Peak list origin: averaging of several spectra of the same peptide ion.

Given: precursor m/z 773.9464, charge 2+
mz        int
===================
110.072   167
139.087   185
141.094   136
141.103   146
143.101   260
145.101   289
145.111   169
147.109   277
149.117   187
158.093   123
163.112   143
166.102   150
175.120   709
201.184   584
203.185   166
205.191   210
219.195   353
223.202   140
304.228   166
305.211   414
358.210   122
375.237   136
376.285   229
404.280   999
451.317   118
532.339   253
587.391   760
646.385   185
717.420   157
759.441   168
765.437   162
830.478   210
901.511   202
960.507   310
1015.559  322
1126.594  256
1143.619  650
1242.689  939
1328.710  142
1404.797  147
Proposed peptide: [+304.2054]-VQNAAGDIVSLR
Match confidence: 99%
PTMs: an iTRAQ 8-plex tag on the N-terminus | Chemical formula: C59[13C]7H115N20[15N]O21 | Calculated mass: 1545.8782 Da | Species: Escherichia coli
Marked peaks:
175.120,y1
375.237,y3
587.391,y5
759.441,y7
830.478,y8
901.511,y9
1015.559,y10
1143.619,y11
404.280,b1
532.339,b2
646.385,b3
717.420,b4
960.507,b7
158.093,y1-NH3
358.210,y3-NH3
1126.594,y11-NH3
376.285,a1
765.437,prec-NH3++
305.211,whole tag

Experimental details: The sample comes from Escherichia coli. Fragmentation = HCD.